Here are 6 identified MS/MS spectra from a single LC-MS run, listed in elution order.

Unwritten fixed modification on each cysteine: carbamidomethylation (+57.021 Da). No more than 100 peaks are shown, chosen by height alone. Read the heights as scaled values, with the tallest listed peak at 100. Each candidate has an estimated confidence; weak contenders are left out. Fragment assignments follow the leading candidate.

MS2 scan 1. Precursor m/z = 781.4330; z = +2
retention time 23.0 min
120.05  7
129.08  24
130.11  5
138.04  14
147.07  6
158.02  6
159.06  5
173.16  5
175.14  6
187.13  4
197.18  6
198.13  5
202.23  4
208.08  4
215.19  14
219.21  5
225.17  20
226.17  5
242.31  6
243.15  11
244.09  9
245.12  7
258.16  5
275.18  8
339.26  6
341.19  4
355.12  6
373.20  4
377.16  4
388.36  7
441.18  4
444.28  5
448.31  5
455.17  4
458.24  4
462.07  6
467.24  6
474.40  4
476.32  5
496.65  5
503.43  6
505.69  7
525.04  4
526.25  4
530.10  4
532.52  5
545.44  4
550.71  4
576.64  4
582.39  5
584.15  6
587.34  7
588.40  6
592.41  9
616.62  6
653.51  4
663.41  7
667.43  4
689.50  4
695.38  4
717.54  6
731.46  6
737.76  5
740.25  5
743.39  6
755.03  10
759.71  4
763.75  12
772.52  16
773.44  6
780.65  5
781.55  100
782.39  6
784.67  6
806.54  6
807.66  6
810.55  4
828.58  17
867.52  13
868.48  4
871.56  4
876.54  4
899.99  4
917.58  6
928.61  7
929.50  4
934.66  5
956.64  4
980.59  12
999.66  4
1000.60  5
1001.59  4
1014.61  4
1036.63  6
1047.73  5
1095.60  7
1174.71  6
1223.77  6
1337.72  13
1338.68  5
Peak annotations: F immonium at 120.05, y1-H2O at 129.08, y1 at 147.07, b3 at 258.16, y2 at 275.18, y3 at 388.36, y4 at 503.43, y5 at 616.62, y6 at 731.46, precursor-H2O++ at 772.52, y7-H2O at 810.55, y7 at 828.58, y8 at 956.64, b11 at 1174.71
Candidate: TGVSFNKPDIDIKK (prob. 99%)
Modified residues: none
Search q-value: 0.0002

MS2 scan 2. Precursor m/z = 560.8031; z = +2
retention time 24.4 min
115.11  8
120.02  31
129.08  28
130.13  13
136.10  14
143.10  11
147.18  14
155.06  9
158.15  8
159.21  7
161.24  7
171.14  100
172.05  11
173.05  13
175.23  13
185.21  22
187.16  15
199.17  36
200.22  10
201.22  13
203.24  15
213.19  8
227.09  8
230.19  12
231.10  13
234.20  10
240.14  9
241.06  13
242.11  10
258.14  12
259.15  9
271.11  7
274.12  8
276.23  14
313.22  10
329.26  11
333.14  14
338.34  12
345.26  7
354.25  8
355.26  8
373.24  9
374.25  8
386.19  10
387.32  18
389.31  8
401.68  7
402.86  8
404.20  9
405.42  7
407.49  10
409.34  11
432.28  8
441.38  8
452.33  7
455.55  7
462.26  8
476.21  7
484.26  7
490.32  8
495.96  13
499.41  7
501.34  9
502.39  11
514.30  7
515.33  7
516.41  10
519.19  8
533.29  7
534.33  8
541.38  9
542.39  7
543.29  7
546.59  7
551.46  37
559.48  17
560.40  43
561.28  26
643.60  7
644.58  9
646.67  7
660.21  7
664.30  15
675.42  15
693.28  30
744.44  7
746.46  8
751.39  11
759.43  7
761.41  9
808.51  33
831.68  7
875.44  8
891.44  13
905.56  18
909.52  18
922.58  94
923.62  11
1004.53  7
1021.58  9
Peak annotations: F immonium at 120.02, y1 at 147.18, a2 at 171.14, b2 at 199.17, y2 at 276.23, b3 at 313.22, y3 at 404.20, y4-H2O at 533.29, y4-NH3 at 534.33, y4 at 551.46, y5 at 664.30, y6 at 751.39, y7 at 808.51, y8 at 922.58, y8 isotope at 923.62, y9-NH3 at 1004.53, y9 at 1021.58
Candidate: VVNGSLFQEK (prob. 99%)
Modified residues: none
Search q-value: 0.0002

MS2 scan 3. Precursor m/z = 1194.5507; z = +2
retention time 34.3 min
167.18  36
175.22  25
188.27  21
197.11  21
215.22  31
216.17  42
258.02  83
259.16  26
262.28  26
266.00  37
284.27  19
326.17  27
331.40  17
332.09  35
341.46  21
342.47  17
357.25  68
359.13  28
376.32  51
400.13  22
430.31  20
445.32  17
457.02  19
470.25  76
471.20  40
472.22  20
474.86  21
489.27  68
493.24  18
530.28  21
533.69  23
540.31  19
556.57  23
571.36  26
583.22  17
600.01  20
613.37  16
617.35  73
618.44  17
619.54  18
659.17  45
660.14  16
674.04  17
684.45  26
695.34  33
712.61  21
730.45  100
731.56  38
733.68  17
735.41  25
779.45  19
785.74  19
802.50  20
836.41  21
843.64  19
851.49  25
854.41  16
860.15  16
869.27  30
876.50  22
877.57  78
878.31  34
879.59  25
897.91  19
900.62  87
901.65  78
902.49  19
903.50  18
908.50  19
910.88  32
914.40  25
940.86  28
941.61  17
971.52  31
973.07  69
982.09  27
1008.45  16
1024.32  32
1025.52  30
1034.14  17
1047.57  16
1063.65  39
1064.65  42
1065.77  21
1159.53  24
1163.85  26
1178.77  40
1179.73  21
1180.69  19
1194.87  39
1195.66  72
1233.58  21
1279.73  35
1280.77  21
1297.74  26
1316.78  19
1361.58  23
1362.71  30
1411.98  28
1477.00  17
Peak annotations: b2-H2O at 197.11, b2 at 215.22, b3-H2O at 326.17, b4 at 445.32, y4 at 493.24, y6 at 695.34, b8 at 914.40, y8 at 971.52, y10 at 1159.53, b12 at 1316.78, y12 at 1361.58
Candidate: LTETPCVLLSDSTEM(+15.99)TTQM(+15.99)AK (prob. 90%)
Modified residues: oxidation on M15 and oxidation on M19
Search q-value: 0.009

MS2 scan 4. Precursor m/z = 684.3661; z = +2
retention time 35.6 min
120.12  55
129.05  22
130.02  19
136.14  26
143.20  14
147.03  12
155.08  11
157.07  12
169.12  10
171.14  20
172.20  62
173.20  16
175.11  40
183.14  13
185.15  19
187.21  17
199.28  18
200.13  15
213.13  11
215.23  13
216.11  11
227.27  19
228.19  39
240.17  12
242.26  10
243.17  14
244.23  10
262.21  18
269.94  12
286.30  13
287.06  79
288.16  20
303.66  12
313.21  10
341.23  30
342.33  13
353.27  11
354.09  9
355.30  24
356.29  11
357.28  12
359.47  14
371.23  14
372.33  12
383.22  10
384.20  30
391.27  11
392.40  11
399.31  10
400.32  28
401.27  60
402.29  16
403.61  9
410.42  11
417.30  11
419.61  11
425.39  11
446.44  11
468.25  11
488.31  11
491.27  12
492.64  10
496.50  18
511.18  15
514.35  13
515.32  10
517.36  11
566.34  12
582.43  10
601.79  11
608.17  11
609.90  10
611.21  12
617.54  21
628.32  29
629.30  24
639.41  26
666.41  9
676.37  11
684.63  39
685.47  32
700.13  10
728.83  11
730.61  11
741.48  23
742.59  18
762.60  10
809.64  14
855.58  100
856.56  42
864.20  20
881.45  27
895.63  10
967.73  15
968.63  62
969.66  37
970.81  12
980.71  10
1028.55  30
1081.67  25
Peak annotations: b2-NH3 at 155.08, b2 at 172.20, y1 at 175.11, b3 at 287.06, b4-NH3 or y3-H2O at 383.22, b4 at 400.32, y3 at 401.27, y3 isotope at 402.29, y4 at 514.35, y5 at 628.32, y6 at 741.48, y7 at 855.58, y7 isotope at 856.56, y8 at 968.63, y8 isotope at 969.66, y9 at 1081.67
Candidate: NGDIININIPER (prob. 99%)
Modified residues: none
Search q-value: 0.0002

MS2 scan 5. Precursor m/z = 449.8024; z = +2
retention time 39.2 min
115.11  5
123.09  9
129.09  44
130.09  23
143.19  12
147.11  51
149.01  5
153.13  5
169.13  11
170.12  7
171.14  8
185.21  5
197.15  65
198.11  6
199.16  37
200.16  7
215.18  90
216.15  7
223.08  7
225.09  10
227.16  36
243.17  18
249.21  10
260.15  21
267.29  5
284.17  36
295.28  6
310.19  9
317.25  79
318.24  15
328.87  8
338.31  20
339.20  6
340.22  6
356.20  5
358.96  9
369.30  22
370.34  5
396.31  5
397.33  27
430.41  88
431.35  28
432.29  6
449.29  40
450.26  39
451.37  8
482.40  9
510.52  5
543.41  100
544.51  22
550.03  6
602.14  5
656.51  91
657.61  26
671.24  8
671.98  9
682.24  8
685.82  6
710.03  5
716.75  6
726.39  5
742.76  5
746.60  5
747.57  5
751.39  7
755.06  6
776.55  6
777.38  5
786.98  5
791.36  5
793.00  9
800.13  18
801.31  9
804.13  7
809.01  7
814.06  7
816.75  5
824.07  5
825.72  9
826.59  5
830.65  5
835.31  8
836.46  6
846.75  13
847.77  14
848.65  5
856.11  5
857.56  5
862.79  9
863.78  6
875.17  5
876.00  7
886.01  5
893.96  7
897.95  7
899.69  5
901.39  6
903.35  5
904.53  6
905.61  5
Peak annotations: y1-H2O at 129.09, y1 at 147.11, a2 at 215.18, b2-H2O at 225.09, b2 at 243.17, y2 at 260.15, y3 at 317.25, b3-H2O at 338.31, b3 at 356.20, y4 at 430.41, y4 isotope at 431.35, y5 at 543.41, y5 isotope at 544.51, y6 at 656.51, y6 isotope at 657.61
Candidate: EIILLGIK (prob. 99%)
Modified residues: none
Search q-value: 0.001

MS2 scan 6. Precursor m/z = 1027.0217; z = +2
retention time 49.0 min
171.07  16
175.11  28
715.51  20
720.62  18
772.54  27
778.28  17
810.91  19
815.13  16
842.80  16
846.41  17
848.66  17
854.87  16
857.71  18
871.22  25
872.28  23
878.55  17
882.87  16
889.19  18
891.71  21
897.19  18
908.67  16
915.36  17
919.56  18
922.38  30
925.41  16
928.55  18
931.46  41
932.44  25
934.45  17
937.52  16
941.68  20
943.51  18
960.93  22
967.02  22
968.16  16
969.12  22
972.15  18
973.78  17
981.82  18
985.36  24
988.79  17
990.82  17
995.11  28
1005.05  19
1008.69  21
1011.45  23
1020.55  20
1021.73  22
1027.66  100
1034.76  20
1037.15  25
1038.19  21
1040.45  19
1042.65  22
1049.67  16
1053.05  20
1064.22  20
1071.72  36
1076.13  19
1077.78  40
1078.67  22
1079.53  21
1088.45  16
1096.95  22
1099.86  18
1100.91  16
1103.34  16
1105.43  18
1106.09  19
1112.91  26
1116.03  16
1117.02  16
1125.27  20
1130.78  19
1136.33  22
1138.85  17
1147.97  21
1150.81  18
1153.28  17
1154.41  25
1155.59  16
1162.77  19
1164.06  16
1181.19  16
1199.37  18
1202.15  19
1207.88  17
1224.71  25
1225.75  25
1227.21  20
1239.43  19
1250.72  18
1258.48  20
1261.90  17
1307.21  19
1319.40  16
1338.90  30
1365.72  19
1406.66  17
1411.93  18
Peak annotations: b2 at 171.07, y1 at 175.11, b8 or y6 at 715.51, y7 at 772.54, y8 at 919.56, y9 at 1020.55, y10 at 1077.78, y10 isotope at 1078.67, y11 at 1224.71, y12 at 1338.90
Candidate: GLASGTDINFGTFGLQAIDR (prob. 90%)
Modified residues: none
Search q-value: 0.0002

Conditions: Origin (species): Buchnera aphidicola str. APS (Acyrthosiphon pisum). Sample details: strain: APS (symbiont of Acyrthosiphon pisum); material: Buchnera cells isolated from pea aphids; host: Acyrthosiphon pisum line LSR1, 4th instar. Proteolysis was carried out with trypsin. The instrument in this experiment was Orbitrap Fusion. Fragments were measured at unit resolution, so match them within 0.5 m/z.